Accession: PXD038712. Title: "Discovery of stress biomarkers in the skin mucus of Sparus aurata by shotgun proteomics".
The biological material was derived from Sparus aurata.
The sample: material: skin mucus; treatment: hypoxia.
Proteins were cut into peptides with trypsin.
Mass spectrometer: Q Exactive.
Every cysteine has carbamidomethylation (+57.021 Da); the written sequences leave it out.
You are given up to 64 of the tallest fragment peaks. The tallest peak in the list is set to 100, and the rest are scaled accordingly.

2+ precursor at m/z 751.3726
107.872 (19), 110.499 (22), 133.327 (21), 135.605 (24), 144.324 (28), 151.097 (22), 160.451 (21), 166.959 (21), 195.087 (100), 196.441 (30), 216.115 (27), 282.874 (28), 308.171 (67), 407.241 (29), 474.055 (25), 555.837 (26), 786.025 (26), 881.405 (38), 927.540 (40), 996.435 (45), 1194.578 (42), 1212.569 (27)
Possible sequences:
- GHIVVDEFQNTSR (90%)
Modifications: none | Chemical formula: C64H100N20O22 | Calculated monoisotopic mass: 1500.7321 Da | Bond coverage: 5 of 12
Ion assignments: 195.087 (b2+), 308.171 (b3+), 996.435 (y8+), 1194.578 (y10+), 881.405 (y7+), 407.241 (b4+)